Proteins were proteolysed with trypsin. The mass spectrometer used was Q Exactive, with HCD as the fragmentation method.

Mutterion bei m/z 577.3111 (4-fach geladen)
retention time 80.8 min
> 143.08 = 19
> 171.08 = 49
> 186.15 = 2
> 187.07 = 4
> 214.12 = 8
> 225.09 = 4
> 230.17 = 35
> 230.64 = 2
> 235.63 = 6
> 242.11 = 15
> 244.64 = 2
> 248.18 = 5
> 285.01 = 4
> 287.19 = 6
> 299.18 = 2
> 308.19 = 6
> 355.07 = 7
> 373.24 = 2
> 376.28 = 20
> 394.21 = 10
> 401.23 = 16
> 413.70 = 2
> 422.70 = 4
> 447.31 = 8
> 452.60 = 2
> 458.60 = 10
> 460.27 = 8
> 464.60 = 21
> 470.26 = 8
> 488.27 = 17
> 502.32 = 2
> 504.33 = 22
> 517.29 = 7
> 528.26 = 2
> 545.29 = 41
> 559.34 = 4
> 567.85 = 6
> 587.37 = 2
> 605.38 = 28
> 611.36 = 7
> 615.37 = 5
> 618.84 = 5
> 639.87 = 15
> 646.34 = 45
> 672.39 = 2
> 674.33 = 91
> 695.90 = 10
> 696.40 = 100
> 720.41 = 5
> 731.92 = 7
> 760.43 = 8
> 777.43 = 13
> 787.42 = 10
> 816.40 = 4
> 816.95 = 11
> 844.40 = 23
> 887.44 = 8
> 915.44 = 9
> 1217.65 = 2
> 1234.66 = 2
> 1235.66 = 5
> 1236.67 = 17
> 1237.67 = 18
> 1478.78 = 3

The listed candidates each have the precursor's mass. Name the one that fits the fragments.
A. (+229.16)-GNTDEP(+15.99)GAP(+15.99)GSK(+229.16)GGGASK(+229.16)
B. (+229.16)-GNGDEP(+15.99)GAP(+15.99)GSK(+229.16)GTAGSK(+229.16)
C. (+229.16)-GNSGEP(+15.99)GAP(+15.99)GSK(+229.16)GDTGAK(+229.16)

(+229.16)-GNSGEP(+15.99)GAP(+15.99)GSK(+229.16)GDTGAK(+229.16), candidate C.

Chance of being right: 0.90
Fragment matches: 143.08 (internal-P(+15.99)G-CO), 171.08 (internal-P(+15.99)G), 187.07 (internal-GE), 230.17 (tag ion), 242.11 (internal-P(+15.99)GA), 287.19 (b1+), 373.24 (a2+), 376.28 (y1+), 401.23 (b2+), 447.31 (y2+), 460.27 (a3+), 464.60 (y10+++), 470.26 (b3-H2O+), 488.27 (b3+), 502.32 (internal-GSK(+229.16)), 504.33 (y3+), 517.29 (a4+), 528.26 (b4-NH3+), 545.29 (b4+), 559.34 (y7-NH3++), 567.85 (y7++), 587.37 (y4-H2O+), 605.38 (y4+), 611.36 (y8++), 615.37 (internal-P(+15.99)GSK(+229.16)), 639.87 (y9++), 646.34 (a5+), 672.39 (internal-P(+15.99)GSK(+229.16)G), 674.33 (b5+), 696.40 (y10++), 720.41 (y5+), 731.92 (y11++), 760.43 (y12++), 777.43 (y6+), 816.40 (a7+), 816.95 (y13++), 844.40 (b7+), 887.44 (a8+), 915.44 (b8+)